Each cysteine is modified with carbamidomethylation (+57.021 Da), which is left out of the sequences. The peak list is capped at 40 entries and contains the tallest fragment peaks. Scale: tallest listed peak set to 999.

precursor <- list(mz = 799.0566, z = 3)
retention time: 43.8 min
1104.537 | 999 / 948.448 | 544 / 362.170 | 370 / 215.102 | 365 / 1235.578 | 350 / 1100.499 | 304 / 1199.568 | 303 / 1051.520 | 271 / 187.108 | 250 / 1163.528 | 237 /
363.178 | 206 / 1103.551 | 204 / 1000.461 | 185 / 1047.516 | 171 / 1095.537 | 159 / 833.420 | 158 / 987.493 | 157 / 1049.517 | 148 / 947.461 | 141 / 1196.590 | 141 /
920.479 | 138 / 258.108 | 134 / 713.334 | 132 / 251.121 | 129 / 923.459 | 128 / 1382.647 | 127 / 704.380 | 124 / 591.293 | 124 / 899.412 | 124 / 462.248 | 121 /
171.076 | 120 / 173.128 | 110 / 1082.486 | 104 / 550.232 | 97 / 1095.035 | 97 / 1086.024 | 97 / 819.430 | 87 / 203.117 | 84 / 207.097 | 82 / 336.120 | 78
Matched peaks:
| m/z | ion |
|---|---|
| 1100.499 | b11 |
| 1199.568 | b12 |
| 1051.520 | b20^2 |
| 1095.537 | b21^2 M+1 |
| 987.493 | b19^2 |
| 1049.517 | y10 |
| 1196.590 | y11 |
| 920.479 | y9 |
| 923.459 | b17^2 |
| 173.128 | a2 |
| 1082.486 | b11-H2O |
| 1095.035 | b21^2 |
| 1086.024 | b21-H2O^2 |
| 819.430 | y8 |
| 207.097 | y2 |
Peptide call: SLGLGDHDFSAVFETIRGAQSST
Conf.: 0.90
Mods: none
Molecular formula: C103H159N29O37
Calculated monoisotopic mass: 2394.1452 Da
Precursor error: +1.2 ppm
Share of listed intensity explained: 29%
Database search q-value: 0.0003
Observed mass: 2394.148 Da
Order taken from the database: S1-A11, I16-R17, G18-A19, S22-T23

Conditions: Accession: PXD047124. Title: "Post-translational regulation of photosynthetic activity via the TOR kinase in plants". Sample source (organism): Nicotiana benthamiana. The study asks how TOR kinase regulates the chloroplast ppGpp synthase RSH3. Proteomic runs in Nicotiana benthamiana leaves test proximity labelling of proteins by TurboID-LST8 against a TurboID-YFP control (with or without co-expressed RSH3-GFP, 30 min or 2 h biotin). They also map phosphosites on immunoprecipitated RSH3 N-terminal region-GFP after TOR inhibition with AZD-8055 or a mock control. Recorded for this sample: material: leaf; treatment: vehicle (DMSO). Digest: trypsin. The peptide ions were fragmented by HCD; the mass spectrometer was Q Exactive.